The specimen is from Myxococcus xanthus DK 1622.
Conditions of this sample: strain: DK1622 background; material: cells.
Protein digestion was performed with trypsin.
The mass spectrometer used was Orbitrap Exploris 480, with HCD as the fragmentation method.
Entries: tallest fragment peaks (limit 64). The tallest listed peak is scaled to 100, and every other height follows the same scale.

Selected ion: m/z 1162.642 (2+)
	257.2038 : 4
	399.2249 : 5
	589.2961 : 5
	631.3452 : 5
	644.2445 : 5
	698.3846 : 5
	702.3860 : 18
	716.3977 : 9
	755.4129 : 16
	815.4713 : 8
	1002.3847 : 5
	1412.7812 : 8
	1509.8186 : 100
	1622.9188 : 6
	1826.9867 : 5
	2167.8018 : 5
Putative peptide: LADVVGFIPPEQTLAVAEEVVK (uncertain)
Measured neutral mass: 2323.269 Da
Assigned peaks:
- 1412.78: y13
- 1509.82: y14
- 755.41: y14^2+
- 1622.92: y15
- 1826.99: y17
- 399.22: b4
- 702.39: b7
- 815.47: b8
- 698.38: y13-17^2+